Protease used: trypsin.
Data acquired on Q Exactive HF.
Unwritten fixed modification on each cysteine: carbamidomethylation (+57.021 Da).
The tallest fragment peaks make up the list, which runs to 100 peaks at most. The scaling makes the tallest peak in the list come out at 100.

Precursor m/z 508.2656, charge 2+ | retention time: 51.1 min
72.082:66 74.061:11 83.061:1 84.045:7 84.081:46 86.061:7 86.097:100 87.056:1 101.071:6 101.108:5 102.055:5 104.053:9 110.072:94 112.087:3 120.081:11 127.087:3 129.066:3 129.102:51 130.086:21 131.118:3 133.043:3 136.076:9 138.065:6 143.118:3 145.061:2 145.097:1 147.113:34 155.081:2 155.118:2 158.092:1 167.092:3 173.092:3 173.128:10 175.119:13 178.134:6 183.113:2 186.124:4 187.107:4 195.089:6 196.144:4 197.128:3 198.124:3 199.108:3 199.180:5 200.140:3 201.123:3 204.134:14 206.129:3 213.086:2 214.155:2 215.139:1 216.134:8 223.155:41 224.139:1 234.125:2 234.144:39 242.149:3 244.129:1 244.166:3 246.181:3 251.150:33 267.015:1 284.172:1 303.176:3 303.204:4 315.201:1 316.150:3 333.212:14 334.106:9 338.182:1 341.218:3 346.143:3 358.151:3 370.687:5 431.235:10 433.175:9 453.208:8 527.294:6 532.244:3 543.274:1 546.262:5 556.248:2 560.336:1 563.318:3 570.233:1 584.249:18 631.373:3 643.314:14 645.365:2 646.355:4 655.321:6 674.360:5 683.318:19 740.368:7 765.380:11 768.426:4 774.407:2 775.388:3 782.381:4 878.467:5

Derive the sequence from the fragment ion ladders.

The precursor has m/z 508.2656 and charge 2+, which gives a neutral mass of 1014.517 Da.

Beginning at water plus a proton (19.018), read the y ions from the C-terminus:
y1 147.113: +128.095 = K
y2 234.144: +87.031 = S
y3 333.212: +99.068 = V
y5 563.318: +230.106 = a mass that would fit E + T, or M + V
y7 765.380: +202.062 = a mass that would fit A + M, or D + S
y8 878.467: +113.087 = L/I
End of the y ladder to MH+: 137.06 = H

From the N-terminus, the b series, with one proton (1.007) as its origin:
b2 251.150: +250.143 = a mass that would fit H + L/I
b3 338.182: +87.032 = S
b4 453.208: +115.026 = D
b5 584.249: +131.041 = M
b6 683.318: +99.069 = V
b7 782.381: +99.063 = V
MH+ - H2O - last b ion: 215.13 = a mass that would fit K + S

The peptide HLSDMVVSK is the match, with a theoretical mass of 1014.517 Da. The mass differences alone cannot distinguish L from I.

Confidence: 99%
Identified fragments: 86.097: imm(L/I) | 110.072: imm(H) | 72.082: imm(V) | 129.102: y1-H2O | 84.081: imm(K-NH3) | 223.155: a2 | 234.144: y2 | 147.113: y1 | 251.150: b2 | 130.086: y1-NH3 | 683.318: b6 | 584.249: b5 | 333.212: y3 | 765.380: y7 | 173.128: int. LS-CO | 334.106: int. SDM | 433.175: int. SDMV | 104.053: imm(M) | 453.208: b4 | 216.134: y2-H2O | 655.321: a6 | 878.467: y8 | 101.108: imm(K) | 782.381: b7 | 187.107: int. VS | 201.123: int. LS | 316.150: int. LSD | 346.143: int. DMV | 563.318: y5 | 183.113: int. LS-H2O | 315.201: y3-H2O | 338.182: b3